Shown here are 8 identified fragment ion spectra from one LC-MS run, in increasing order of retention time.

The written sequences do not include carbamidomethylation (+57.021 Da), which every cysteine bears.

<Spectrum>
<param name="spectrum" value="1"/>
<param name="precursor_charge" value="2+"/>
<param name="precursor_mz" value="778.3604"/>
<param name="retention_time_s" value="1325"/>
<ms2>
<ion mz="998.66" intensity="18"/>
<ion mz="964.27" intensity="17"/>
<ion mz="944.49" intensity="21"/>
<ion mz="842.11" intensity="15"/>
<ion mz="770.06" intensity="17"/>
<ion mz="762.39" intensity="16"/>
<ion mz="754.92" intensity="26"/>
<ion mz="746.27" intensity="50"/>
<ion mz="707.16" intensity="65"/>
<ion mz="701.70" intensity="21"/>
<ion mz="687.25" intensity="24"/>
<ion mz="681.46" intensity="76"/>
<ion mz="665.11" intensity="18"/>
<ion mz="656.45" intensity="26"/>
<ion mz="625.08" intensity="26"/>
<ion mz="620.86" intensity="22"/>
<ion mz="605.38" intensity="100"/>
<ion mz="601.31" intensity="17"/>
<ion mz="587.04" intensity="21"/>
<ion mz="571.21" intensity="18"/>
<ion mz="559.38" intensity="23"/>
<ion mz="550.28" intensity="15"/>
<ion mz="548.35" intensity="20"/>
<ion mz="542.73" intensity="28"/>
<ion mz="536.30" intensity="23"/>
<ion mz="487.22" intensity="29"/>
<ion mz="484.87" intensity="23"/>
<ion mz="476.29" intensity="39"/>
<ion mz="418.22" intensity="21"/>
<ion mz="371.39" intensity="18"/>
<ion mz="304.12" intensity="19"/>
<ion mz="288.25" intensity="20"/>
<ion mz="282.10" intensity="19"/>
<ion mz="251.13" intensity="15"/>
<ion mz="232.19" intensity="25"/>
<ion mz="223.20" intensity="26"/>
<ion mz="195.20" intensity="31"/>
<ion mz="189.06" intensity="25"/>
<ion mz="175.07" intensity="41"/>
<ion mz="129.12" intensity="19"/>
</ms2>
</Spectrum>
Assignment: TSVGAGGTYYNNSHK
Estimated probability: 0.90
Monoisotopic mass: 1554.7063 Da; Precursor mass error: -0.0 ppm; Matched intensity: 9%; Source protein: Aldehyde dehydrogenase (MSMEG_0889, A0QQV4); Stretches of unproven order: T1-S2, G4-Y9, Y10-N12, S13-K15
Marked peaks: 129.12 y1-H2O, 189.06 b2, 288.25 b3, 371.39 y3, 762.39 y6

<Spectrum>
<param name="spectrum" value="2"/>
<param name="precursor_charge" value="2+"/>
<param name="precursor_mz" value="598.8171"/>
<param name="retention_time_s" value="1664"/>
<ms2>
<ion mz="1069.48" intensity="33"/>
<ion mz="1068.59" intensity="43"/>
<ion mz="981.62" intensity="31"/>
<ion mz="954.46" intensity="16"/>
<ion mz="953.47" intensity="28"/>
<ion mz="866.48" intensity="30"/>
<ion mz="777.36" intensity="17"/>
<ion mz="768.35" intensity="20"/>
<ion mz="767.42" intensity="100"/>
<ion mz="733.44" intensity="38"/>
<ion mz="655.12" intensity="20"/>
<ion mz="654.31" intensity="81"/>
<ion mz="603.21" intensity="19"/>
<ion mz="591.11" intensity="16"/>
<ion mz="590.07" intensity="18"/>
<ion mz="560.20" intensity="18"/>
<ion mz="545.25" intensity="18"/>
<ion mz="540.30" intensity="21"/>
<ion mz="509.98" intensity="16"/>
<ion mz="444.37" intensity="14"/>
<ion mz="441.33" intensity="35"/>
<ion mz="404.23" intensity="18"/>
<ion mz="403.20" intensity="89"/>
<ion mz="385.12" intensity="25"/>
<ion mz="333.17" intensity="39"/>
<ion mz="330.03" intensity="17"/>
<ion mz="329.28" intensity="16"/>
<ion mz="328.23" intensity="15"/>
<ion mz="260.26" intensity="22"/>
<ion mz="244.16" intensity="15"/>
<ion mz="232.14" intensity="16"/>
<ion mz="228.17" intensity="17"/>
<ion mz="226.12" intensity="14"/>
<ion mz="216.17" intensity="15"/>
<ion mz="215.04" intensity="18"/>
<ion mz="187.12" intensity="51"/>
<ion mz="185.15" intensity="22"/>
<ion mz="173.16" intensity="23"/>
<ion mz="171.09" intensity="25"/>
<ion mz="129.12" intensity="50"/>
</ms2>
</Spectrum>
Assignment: KDGYTSTVLGR
Estimated probability: 0.99
Monoisotopic mass: 1195.6197 Da; Precursor mass error: -0.0 ppm; Matched intensity: 25%; Source protein: DNA polymerase I (polA, I7G3P9); Stretches of unproven order: G3-Y4, T5-S6, V8-L9, G10-R11
Marked peaks: 215.04 y2-NH3, 226.12 b2-H2O, 232.14 y2, 244.16 b2, 328.23 y3-NH3, 444.37 y4, 545.25 y5, 590.07 precursor-H2O(2+), 733.44 y7, 953.47 y9, 954.46 y9+i, 1068.59 y10, 1069.48 y10+i

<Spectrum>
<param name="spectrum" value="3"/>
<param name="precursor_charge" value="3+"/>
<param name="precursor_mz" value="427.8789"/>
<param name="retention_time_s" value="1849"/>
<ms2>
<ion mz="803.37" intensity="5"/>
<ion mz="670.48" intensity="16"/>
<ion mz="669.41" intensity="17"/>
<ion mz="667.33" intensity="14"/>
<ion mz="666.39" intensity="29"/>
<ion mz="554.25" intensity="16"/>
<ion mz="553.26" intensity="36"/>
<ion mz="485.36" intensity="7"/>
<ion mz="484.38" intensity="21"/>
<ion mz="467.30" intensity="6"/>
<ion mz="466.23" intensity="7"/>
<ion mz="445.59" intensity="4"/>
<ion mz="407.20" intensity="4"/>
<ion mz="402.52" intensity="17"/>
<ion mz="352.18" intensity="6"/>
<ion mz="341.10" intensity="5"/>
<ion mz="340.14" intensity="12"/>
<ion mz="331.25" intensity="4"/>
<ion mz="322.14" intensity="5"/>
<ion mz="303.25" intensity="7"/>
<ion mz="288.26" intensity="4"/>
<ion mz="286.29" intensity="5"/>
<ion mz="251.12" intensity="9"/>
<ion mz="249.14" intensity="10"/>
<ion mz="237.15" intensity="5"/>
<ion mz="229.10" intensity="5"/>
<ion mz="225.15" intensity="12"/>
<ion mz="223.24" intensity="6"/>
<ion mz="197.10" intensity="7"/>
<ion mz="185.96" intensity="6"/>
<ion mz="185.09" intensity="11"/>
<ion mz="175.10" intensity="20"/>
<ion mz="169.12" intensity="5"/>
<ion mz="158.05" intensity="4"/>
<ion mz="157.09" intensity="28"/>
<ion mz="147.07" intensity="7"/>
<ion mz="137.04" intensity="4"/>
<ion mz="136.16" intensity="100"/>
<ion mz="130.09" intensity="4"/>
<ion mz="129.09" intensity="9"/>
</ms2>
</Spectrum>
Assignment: YLDSHLSYQR
Estimated probability: 0.99
Monoisotopic mass: 1280.6149 Da; Precursor mass error: -0.1 ppm; Matched intensity: 54%; Source protein: Formamidase (MSMEI_4264, I7FH52); Stretches of unproven order: Y1-S4
Marked peaks: 136.16 imm. Y, 157.09 y1-H2O, 175.10 y1, 249.14 a2, 303.25 y2, 402.52 y6(2+), 466.23 y3, 553.26 y4, 666.39 y5, 667.33 y5+i, 803.37 y6

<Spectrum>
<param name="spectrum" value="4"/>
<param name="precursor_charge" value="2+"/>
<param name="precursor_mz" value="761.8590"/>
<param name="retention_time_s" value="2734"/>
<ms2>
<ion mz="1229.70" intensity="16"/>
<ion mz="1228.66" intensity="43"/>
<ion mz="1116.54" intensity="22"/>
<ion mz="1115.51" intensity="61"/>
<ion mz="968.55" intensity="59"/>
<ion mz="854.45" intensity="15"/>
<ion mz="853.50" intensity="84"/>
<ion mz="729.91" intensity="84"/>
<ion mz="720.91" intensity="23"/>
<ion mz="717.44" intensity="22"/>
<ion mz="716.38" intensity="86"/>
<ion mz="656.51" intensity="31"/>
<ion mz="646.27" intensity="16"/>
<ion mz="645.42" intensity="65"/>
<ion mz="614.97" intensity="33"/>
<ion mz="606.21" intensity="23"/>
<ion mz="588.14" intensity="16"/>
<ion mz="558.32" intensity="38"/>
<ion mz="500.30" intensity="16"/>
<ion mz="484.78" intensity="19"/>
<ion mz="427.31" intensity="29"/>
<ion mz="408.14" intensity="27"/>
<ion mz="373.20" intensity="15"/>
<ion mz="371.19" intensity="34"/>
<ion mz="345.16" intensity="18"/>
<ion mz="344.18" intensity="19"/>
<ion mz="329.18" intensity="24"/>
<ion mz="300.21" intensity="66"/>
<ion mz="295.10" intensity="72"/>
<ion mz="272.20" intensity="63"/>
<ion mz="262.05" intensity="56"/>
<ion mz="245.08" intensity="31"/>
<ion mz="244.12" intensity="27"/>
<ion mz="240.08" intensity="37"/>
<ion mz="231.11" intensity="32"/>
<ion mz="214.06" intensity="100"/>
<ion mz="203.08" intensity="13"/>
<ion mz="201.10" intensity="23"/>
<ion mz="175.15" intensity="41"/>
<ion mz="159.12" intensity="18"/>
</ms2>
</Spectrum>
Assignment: FM(ox)IFDHAGNEVAR
Estimated probability: 0.99
Monoisotopic mass: 1521.7034 Da; Precursor mass error: -0.0 ppm; Matched intensity: 50%; Source protein: Glycerol kinase (glpK, I7FVN6); Stretches of unproven order: F1-M2, N9-A12
Marked peaks: 175.15 y1, 295.10 b2, 408.14 b3, 427.31 y8(2+), 484.78 y9(2+), 558.32 y10(2+), 588.14 y5, 614.97 y11(2+), 645.42 y6, 646.27 y6+i, 716.38 y7, 717.44 y7+i, 853.50 y8, 854.45 y8+i, 968.55 y9, 1115.51 y10, 1116.54 y10+i, 1228.66 y11, 1229.70 y11+i

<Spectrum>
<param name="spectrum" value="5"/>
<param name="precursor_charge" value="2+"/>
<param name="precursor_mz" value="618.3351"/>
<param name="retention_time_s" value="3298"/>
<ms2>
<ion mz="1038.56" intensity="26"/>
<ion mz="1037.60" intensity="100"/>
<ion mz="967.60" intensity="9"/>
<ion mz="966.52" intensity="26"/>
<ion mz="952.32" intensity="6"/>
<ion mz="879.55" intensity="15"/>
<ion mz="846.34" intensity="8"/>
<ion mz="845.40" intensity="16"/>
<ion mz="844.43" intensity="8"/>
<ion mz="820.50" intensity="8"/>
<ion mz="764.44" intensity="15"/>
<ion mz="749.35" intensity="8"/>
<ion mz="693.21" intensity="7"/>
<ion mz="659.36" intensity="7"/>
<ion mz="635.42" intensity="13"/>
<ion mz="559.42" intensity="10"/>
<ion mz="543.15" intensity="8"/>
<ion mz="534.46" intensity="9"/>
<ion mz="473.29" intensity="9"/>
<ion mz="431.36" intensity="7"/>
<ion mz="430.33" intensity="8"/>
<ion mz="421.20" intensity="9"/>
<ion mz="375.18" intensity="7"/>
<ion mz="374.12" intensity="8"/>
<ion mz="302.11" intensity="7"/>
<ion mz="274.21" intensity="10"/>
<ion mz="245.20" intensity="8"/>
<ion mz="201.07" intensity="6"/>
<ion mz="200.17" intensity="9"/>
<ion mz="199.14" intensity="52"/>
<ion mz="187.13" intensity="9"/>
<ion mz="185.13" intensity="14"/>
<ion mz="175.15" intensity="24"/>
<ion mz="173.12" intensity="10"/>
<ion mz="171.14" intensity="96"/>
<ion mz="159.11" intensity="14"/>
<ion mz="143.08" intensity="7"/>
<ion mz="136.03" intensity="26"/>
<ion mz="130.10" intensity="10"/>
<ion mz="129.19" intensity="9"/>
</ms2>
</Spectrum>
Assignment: VVASDETLFVR
Estimated probability: 0.99
Monoisotopic mass: 1234.6558 Da; Precursor mass error: -0.1 ppm; Matched intensity: 62%; Source protein: GAF domain, putative (MSMEG_4553, A0R0Y6); Stretches of unproven order: none
Marked peaks: 171.14 a2, 175.15 y1, 199.14 b2, 274.21 y2, 421.20 y3, 534.46 y4, 635.42 y5, 764.44 y6, 879.55 y7, 966.52 y8, 967.60 y8+i, 1037.60 y9, 1038.56 y9+i

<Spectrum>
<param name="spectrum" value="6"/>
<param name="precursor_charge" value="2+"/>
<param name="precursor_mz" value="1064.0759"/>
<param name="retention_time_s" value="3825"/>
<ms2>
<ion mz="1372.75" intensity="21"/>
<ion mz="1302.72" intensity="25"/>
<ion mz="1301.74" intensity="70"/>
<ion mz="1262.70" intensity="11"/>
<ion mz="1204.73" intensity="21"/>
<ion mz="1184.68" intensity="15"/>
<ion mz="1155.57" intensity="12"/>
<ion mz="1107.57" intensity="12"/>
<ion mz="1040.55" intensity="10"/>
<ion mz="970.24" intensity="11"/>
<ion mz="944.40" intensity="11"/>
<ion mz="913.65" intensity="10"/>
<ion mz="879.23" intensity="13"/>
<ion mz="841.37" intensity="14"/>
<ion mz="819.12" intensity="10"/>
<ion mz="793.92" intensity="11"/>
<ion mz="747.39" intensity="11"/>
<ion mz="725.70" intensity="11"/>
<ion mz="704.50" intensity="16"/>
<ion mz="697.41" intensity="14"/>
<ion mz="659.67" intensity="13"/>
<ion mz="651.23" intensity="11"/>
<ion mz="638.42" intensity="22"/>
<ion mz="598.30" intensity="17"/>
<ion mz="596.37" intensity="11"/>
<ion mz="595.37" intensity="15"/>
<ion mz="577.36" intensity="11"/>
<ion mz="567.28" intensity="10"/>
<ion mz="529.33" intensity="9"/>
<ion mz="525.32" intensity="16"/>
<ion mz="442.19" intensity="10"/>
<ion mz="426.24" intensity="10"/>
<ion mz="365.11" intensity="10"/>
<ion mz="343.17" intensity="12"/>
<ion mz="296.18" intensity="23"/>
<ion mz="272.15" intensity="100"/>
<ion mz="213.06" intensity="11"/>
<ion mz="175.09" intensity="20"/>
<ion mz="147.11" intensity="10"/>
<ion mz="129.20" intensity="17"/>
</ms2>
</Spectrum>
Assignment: LVADGVTVAPPPEALVHAQDK
Estimated probability: 0.90
Monoisotopic mass: 2126.1372 Da; Precursor mass error: +0.0 ppm; Matched intensity: 36%; Source protein: N5-carboxyaminoimidazole ribonucleotide synthase (purK, I7FHE6); Stretches of unproven order: L1-V2, A3-V8, P12-L15, H17-D20
Marked peaks: 129.20 y1-H2O, 147.11 y1, 213.06 b2, 598.30 y5, 638.42 b7-H2O, 697.41 y6, 913.65 y18-H2O(2+), 1107.57 y10, 1204.73 y11, 1301.74 y12, 1302.72 y12+i, 1372.75 y13

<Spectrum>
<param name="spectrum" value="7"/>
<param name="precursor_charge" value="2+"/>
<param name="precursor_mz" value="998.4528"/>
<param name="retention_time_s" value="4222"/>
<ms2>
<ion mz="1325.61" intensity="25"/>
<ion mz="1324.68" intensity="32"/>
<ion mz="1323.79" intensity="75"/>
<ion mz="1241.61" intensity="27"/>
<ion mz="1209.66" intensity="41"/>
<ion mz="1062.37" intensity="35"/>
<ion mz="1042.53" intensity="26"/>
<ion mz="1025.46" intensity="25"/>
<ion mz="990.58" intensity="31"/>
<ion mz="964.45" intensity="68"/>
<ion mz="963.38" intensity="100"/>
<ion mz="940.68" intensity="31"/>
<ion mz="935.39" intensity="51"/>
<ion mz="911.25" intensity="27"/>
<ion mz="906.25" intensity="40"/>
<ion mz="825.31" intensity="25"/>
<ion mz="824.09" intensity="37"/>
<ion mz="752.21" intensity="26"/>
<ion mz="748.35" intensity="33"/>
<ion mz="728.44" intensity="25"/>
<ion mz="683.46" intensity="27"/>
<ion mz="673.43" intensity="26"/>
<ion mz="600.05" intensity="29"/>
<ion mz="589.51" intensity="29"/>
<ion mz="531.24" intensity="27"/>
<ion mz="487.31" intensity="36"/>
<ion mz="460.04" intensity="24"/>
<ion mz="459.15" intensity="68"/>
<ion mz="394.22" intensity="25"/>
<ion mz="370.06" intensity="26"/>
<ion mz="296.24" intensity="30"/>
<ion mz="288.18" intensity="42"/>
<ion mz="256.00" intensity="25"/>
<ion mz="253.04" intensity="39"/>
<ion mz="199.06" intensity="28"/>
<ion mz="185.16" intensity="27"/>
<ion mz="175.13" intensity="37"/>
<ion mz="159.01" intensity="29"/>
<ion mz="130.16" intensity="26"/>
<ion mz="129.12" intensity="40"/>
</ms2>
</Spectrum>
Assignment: YADHWNFVGGTPEEFAR
Estimated probability: 0.99
Monoisotopic mass: 1994.8911 Da; Precursor mass error: -0.0 ppm; Matched intensity: 46%; Stretches of unproven order: Y1-D3, G10-T11, P12-A16
Marked peaks: 159.01 imm. W, 175.13 y1, 459.15 a4, 487.31 b4, 673.43 b5 or b12(2+), 748.35 y6, 824.09 y14(2+), 906.25 y8, 963.38 y9, 964.45 y9+i, 1062.37 y10, 1209.66 y11, 1323.79 y12, 1324.68 y12+i

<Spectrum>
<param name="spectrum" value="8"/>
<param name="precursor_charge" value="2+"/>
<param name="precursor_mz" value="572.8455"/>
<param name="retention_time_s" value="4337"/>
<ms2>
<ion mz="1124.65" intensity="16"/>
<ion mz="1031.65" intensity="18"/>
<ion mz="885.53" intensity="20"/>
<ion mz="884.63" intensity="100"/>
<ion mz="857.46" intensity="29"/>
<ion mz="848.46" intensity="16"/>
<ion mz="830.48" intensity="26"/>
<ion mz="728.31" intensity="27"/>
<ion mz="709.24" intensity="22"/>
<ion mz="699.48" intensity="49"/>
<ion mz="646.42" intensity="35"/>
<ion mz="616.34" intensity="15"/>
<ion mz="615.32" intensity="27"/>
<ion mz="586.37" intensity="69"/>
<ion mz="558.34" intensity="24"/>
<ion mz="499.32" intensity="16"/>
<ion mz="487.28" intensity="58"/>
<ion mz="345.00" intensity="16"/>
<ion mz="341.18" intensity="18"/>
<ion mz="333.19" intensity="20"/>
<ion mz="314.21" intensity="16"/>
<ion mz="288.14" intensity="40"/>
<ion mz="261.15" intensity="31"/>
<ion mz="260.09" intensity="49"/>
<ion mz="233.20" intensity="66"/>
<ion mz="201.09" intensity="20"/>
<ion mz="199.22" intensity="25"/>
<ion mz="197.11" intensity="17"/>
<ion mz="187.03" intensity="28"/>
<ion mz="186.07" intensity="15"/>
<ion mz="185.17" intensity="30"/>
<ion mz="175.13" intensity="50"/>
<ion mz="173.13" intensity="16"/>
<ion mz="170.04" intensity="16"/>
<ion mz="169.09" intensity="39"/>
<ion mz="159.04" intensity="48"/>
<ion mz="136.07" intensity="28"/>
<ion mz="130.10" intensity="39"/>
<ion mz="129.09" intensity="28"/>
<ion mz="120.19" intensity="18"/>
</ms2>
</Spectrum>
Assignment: LFGQIVAAAVR
Estimated probability: 0.99
Monoisotopic mass: 1143.6764 Da; Precursor mass error: +0.0 ppm; Matched intensity: 36%; Source protein: tRNA-dihydrouridine synthase (MSMEG_5774, A0R4B5); Stretches of unproven order: G3-Q4, A7-V10
Marked peaks: 120.19 imm. F, 175.13 y1, 233.20 a2, 487.28 y5, 586.37 y6, 699.48 y7, 884.63 y9, 885.53 y9+i, 1031.65 y10

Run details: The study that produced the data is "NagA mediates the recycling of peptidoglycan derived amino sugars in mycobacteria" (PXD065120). The sample comes from Mycolicibacterium smegmatis. Whole-cell proteomics of Mycobacterium smegmatis wild type and a nagA deletion mutant grown in 7H9 medium to mid-exponential phase. The study asks how loss of the GlcNAc-6-P deacetylase NagA changes cell wall related protein abundance. Experimental condition: material: whole cells; medium: Middlebrook 7H9; time: mid-exponential phase (OD600 0.8); genotype: nagA deletion mutant. The protein sample was treated with trypsin for digestion. Acquisition was done on Orbitrap Fusion. The fragment scans are low resolution (about ±0.5 m/z).